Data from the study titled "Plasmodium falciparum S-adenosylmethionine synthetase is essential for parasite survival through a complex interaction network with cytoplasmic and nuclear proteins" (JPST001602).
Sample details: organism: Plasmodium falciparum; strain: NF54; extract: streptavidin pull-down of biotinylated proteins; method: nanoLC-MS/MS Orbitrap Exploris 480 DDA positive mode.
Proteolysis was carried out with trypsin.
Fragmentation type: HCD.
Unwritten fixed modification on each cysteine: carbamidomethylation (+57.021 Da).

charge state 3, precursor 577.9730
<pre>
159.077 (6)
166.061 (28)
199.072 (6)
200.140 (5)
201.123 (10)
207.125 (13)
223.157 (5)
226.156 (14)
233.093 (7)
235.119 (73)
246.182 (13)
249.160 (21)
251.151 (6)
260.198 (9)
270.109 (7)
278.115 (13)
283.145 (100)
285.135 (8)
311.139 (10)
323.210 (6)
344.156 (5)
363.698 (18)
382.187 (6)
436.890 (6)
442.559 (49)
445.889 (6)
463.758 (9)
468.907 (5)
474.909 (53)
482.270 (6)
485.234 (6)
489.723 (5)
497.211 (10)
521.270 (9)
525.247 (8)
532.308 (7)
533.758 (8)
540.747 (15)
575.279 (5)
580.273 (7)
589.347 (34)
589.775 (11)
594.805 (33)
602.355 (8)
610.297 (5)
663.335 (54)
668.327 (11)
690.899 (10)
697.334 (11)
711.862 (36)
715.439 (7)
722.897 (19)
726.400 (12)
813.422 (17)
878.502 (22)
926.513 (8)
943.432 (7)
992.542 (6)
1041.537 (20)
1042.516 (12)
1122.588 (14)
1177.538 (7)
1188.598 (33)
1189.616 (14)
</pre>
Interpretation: ASEPPKPLNYM[Oxidation]DILK (prob. 0.90)
Stretches of unproven order: A1-S2, P4-K6, P7-I13, L14-K15
Ion assignments:
<pre>
159.077 (6) = b2
166.061 (28) = ?
199.072 (6) = ?
200.140 (5) = ?
201.123 (10) = ?
207.125 (13) = ?
223.157 (5) = ?
226.156 (14) = ?
233.093 (7) = ?
235.119 (73) = ?
246.182 (13) = ?
249.160 (21) = ?
251.151 (6) = ?
260.198 (9) = y2
270.109 (7) = b3-H2O
278.115 (13) = ?
283.145 (100) = ?
285.135 (8) = ?
311.139 (10) = ?
323.210 (6) = ?
344.156 (5) = ?
363.698 (18) = ?
382.187 (6) = ?
436.890 (6) = ?
442.559 (49) = ?
445.889 (6) = ?
463.758 (9) = ?
468.907 (5) = ?
474.909 (53) = ?
482.270 (6) = y12 3+
485.234 (6) = ?
489.723 (5) = ?
497.211 (10) = ?
521.270 (9) = ?
525.247 (8) = ?
532.308 (7) = ?
533.758 (8) = ?
540.747 (15) = ?
575.279 (5) = ?
580.273 (7) = ?
589.347 (34) = ?
589.775 (11) = ?
594.805 (33) = ?
602.355 (8) = ?
610.297 (5) = ?
663.335 (54) = ?
668.327 (11) = ?
690.899 (10) = y12-CH4SO 2+
697.334 (11) = ?
711.862 (36) = ?
715.439 (7) = ?
722.897 (19) = y12 2+
726.400 (12) = ?
813.422 (17) = ?
878.502 (22) = ?
926.513 (8) = ?
943.432 (7) = ?
992.542 (6) = ?
1041.537 (20) = ?
1042.516 (12) = ?
1122.588 (14) = y9
1177.538 (7) = ?
1188.598 (33) = ?
1189.616 (14) = ?
</pre>